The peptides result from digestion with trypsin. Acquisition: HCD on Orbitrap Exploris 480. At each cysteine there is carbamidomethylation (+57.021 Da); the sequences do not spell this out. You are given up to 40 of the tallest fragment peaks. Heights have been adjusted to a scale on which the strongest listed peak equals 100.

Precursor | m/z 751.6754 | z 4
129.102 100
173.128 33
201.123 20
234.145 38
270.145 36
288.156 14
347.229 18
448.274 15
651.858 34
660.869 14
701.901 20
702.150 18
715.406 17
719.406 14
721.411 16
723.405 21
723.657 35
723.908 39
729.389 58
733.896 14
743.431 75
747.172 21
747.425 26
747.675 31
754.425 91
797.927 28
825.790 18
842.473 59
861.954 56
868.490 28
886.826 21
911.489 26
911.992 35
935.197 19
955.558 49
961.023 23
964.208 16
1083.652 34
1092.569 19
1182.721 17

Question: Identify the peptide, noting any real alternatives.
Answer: LSSIKVDTRYTTTQQVVKLIGSHTISK
Reliability: confident

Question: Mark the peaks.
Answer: y1-18 at 129.102 | y20^3 at 754.425 | b7 at 743.431 | y8 at 842.473 | y7 at 729.389 | b15^2 at 861.954 | y9 at 955.558 | y26^4+2i at 723.908 | y2 at 234.145 | b3-18 at 270.145 | y26^4+i at 723.657 | b16^2+i at 911.992 | y10 at 1083.652 | a2 at 173.128 | precursor-17^4+i at 747.675 | y23^3 at 868.490 | b14^2 at 797.927 | b16^2 at 911.489 | precursor-17^4 at 747.425 | b17^2 at 961.023 | y26^4 at 723.405 | precursor-18^4 at 747.172 | b2 at 201.123 | y25^3 at 935.197 | y22^3 at 825.790 | y3 at 347.229 | y11 at 1182.721 | b19^3 at 721.411 | y26^3 at 964.208 | y4 at 448.274 | b13^2 at 733.896 | b3 at 288.156